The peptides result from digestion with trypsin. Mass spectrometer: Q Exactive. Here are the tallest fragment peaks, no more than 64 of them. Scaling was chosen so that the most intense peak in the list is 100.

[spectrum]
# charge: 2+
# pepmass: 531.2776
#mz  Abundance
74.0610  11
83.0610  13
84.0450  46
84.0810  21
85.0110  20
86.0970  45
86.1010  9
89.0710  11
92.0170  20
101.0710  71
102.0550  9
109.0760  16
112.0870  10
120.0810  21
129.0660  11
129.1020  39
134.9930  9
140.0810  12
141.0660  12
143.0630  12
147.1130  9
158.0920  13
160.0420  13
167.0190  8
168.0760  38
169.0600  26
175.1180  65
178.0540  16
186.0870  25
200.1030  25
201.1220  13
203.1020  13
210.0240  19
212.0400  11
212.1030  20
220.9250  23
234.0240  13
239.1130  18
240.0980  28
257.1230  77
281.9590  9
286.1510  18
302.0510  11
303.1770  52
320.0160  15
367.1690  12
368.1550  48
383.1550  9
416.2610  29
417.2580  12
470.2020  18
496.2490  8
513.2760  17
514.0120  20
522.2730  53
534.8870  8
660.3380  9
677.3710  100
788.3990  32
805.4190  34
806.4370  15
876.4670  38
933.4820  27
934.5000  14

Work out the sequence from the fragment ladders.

Precursor neutral mass is 1060.541 Da (m/z 531.2776, charge state 2+).

For the y series, read from the C-terminus and start from water plus a proton (19.018):
y1 175.1180: +156.1002 = R
y2 303.1770: +128.0590 = Q
y3 416.2610: +113.0840 = L/I
y5 677.3710: +261.1100 = a gap that fits F + N (order open)
y7 876.4670: +199.0960 = a gap that fits A + Q (order open)
y8 933.4820: +57.0150 = G
From the final y ion to the whole peptide (MH+): 128.07 = Q

Take a proton (1.007) as the start and read the b series from the N-terminus:
b2 186.0870: +185.0797 = a gap that fits A + N, or G + Q (order open)
b3 257.1230: +71.0360 = A

From b 257.1230, y 677.3710 and the neutral mass: 128.06 = Q

Combined: QGAQ<gap 261.1100>LQR. These steps give only the mass of each gap. I and L are not distinguished.

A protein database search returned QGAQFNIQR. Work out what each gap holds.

261.1100 = FN (calculated 261.111)
Calculated mass 1060.541 Da; observed 1060.541 Da.

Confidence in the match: almost certain, 99%
Ions assigned: 175.1180 [y1 +R], 303.1770 [y2 +Q], 416.2610 [y3 +I], 677.3710 [y5 +FN], 876.4670 [y7 +AQ], 933.4820 [y8 +G], 186.0870 [b2 +QG], 257.1230 [b3 +A], 286.1510 [y2-NH3], 513.2760 [y4-NH3], 660.3380 [y5-NH3], 788.3990 [y6-NH3], 168.0760 [b2-H2O], 169.0600 [b2-NH3], 239.1130 [b3-H2O], 240.0980 [b3-NH3], 367.1690 [b4-H2O], 368.1550 [b4-NH3], 101.0710 [a1], 158.0920 [a2], 522.2730 [parent-H2O++], 129.0660 [internal GA], 200.1030 [internal AQ], 84.0450 [Imm-Q-NH3], 86.0970 [Imm-L/I], 112.0870 [Imm-R-NH3], 120.0810 [Imm-F]